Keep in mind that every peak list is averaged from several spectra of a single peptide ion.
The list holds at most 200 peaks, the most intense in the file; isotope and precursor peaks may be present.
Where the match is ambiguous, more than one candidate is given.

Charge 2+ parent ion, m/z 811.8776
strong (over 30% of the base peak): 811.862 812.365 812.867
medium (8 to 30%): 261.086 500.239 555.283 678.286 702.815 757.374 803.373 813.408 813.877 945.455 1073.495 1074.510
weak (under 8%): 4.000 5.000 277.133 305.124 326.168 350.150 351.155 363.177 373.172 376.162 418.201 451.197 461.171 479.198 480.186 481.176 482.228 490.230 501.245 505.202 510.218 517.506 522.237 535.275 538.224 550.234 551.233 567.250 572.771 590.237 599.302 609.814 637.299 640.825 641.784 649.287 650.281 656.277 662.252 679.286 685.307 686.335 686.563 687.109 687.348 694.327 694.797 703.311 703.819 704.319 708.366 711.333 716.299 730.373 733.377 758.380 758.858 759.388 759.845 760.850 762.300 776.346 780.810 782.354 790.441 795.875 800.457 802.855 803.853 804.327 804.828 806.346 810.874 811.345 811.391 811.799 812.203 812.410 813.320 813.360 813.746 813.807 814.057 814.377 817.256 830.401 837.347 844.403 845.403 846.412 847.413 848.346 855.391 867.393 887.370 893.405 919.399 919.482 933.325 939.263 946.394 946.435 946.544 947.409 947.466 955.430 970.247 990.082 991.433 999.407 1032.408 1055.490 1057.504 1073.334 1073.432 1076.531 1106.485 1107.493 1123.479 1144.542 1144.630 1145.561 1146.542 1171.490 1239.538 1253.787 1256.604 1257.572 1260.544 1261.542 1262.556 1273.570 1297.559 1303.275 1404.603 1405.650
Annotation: 363.177 (y3 +ESK) | 500.239 (y4 +H) | 599.302 (y5 +V) | 686.335 (y6 +S) | 757.374 (y7 +A) | 844.403 (y8 +S) | 945.455 (y9 +T) | 1073.495 (y10 +Q) | 1144.542 (y11 +A) | 572.771 (y11++) | 1273.570 (y12 +E) | 637.299 (y12++) | 1404.603 (y13 +M) | 702.815 (y13++) | 776.346 (y14++ +F) | 350.150 (b3 +AFM) | 479.198 (b4 +E) | 550.234 (b5 +A) | 678.286 (b6 +Q) | 1123.479 (b11) | 1260.544 (b12 +H) | 482.228 (y4-H2O) | 1055.490 (y10-H2O) | 461.171 (b4-H2O) | 762.300 (b7-NH3) | 848.346 (b8-H2O) | 919.399 (b9-H2O) | 1106.485 (b11-NH3) | 451.197 (a4) | 522.237 (a5) | 650.281 (a6) | 802.855 (p-H2O++) | 803.373 (p-NH3++) | 811.862 (p++) | 261.086 (int(ME)) | 351.155 (b3 isotope) | 501.245 (y4 isotope) | 679.286 (b6 isotope) | 687.348 (y6 isotope) | 703.311 (y13++ isotope) | 703.819 (y13++ 2nd isotope) | 704.319 (y13++ 3rd isotope) | 758.380 (y7 isotope) | 759.388 (y7 2nd isotope) | 812.365 (p++ isotope) | 812.867 (p++ 2nd isotope) | 813.360 (p++ 3rd isotope) | 845.403 (y8 isotope) | 1074.510 (y10 isotope) | 1107.493 (b11-NH3 isotope) | 1145.561 (y11 isotope)
Suggested sequence: AFMEAQTSASVHESK [99%]
Modifications: none
Formula: C68H107N19O25S
Calculated monoisotopic mass: 1621.7406 Da
Explained intensity: 62%
Residues the ladder does not order: E13-K15

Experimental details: This sample is of Zea mays origin. The fragmentation method was CID.